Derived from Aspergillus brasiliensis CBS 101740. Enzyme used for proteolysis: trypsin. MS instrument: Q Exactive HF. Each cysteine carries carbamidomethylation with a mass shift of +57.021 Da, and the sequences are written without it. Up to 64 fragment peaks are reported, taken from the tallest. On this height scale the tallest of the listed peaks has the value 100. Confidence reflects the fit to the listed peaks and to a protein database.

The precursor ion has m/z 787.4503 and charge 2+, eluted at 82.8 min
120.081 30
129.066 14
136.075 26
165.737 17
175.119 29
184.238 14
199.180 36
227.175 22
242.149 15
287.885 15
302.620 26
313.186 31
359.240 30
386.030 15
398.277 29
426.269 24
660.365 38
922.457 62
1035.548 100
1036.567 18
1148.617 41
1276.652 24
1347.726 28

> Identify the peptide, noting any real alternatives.
* LLAGAIIFDSVDIAR | 99%

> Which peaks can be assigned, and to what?
ion	m/z
imm. F	120.081
internal-AG	129.066
y1	175.119
a2	199.180
b2	227.175
internal-LAG	242.149
internal-LAGA	313.186
y3	359.240
a5	398.277
b5	426.269
y6	660.365
y8	922.457
y9	1035.548
y10	1148.617
y13	1347.726

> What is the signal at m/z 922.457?
The signal at m/z 922.457 is annotated y8: the last 8 residues (FDSVDIAR), charge 1+.

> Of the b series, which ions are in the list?
b2 and b5.